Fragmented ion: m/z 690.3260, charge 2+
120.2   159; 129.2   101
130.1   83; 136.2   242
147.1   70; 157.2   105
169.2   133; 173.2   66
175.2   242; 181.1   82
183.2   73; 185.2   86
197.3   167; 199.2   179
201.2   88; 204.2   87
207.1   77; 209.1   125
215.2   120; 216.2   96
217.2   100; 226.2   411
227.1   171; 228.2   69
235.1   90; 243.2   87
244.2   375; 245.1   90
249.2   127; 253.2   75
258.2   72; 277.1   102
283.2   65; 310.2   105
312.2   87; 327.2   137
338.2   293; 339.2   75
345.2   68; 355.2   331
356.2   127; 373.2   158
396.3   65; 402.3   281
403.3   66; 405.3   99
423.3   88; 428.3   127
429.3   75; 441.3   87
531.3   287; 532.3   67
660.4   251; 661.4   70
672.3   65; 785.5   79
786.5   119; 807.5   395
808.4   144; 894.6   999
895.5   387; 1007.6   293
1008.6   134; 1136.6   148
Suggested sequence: ENELSFEEGAVR [0.99]
Mods: none | Theoretical neutral mass: 1378.6365 Da | Intensity explained: 53% | Bonds covered: 8 of 11 | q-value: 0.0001 | Measured neutral mass: 1378.637 Da | Order taken from the database: E1-N2, G9-V11
Marked peaks: 175.2 -> y1; 402.3 -> y4; 531.3 -> y5; 660.4 -> y6; 807.5 -> y7; 894.6 -> y8; 1007.6 -> y9; 1136.6 -> y10; 244.2 -> b2; 373.2 -> b3; 157.2 -> y1-H2O; 226.2 -> b2-H2O; 355.2 -> b3-H2O; 120.2 -> imm(F); 403.3 -> y4 isotope; 532.3 -> y5 isotope; 661.4 -> y6 isotope; 808.4 -> y7 isotope; 895.5 -> y8 isotope; 1008.6 -> y9 isotope

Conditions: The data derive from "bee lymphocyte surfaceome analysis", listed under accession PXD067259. The sample is from Apis mellifera. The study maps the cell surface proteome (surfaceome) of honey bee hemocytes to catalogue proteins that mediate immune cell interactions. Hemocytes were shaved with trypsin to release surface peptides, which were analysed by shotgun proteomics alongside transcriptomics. Conditions of this sample: material: hemocytes; extract: cell-surface tryptic shaving peptides. Enzymatic digestion was performed using trypsin. Acquisition: HCD on Orbitrap Exploris 240. Fragment masses are of low resolution, good to about 0.5 m/z.